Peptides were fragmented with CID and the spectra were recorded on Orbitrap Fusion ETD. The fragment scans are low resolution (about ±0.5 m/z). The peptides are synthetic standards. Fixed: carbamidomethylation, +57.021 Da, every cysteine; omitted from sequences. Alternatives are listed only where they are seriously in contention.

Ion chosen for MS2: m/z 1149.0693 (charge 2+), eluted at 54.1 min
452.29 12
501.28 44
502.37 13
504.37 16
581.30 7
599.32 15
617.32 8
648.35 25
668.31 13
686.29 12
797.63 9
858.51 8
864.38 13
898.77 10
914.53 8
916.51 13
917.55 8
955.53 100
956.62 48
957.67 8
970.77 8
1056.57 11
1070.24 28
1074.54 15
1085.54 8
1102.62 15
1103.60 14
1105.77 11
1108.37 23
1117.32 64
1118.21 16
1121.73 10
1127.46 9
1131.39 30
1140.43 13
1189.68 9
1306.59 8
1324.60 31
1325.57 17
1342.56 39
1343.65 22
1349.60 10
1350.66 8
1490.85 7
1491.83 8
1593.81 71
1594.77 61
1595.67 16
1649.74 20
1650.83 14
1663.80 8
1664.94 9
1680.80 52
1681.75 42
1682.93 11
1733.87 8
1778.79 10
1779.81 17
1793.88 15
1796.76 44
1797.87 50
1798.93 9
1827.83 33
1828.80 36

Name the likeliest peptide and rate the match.
TGPTIFSPFCSM(ox)PPLFPTVGK
ID confidence: 0.99
Runners-up: -

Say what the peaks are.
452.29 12 b5-H2O
501.28 44 y5
502.37 13 y5 iso1
504.37 16 ?
581.30 7 ?
599.32 15 b6-H2O
617.32 8 b6
648.35 25 y6
668.31 13 ?
686.29 12 b7-H2O
797.63 9 y14 2+
858.51 8 y8
864.38 13 ?
898.77 10 ?
914.53 8 y16 2+
916.51 13 ?
917.55 8 ?
955.53 100 y9
956.62 48 y9 iso1
957.67 8 ?
970.77 8 ?
1056.57 11 ?
1070.24 28 y19 2+
1074.54 15 ?
1085.54 8 y10-NH3
1102.62 15 y10
1103.60 14 ?
1105.77 11 ?
1108.37 23 b10
1117.32 64 ?
1118.21 16 ?
1121.73 10 ?
1127.46 9 ?
1131.39 30 ?
1140.43 13 ?
1189.68 9 y11
1306.59 8 ?
1324.60 31 b12-H2O
1325.57 17 b12-H2O iso1
1342.56 39 b12
1343.65 22 b12 iso1
1349.60 10 y12
1350.66 8 y12 iso1
1490.85 7 ?
1491.83 8 ?
1593.81 71 y14
1594.77 61 y14 iso1
1595.67 16 ?
1649.74 20 b15
1650.83 14 b15 iso1
1663.80 8 y15-NH3
1664.94 9 y15-NH3 iso1
1680.80 52 y15
1681.75 42 y15 iso1
1682.93 11 ?
1733.87 8 ?
1778.79 10 b16-H2O
1779.81 17 ?
1793.88 15 ?
1796.76 44 b16
1797.87 50 b16 iso1
1798.93 9 ?
1827.83 33 y16
1828.80 36 y16 iso1